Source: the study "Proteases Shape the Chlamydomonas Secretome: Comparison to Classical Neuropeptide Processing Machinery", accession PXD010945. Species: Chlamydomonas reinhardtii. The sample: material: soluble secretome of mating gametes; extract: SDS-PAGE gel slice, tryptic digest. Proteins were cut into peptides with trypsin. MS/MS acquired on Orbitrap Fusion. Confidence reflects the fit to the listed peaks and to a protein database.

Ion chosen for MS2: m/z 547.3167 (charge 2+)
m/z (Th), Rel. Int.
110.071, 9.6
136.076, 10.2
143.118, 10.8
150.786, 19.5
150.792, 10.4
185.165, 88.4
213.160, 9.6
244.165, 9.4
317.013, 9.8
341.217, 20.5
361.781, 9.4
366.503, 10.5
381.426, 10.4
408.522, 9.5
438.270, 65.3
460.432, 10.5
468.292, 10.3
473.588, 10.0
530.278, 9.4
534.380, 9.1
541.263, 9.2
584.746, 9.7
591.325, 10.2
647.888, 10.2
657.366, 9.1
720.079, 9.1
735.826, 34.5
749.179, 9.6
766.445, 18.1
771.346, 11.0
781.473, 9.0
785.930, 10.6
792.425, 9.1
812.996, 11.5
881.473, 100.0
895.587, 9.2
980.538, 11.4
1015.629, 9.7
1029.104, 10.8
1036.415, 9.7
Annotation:
244.17	y2
341.22	y3
438.27	y4
766.45	y7
881.47	y8
980.54	y9
213.16	b2
185.17	a2
Best match: LVDTNLPPPK
Chance of being right: 0.99
Modifications: none; Theoretical neutral mass: 1092.6179 Da; Precursor mass error: +0.9 ppm; Explained intensity: 48%; Cleavages seen: 6 of 9; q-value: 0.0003; Protein's organism: Chlamydomonas reinhardtii; Order not fixed by the main ion series: T4-L6, P9-K10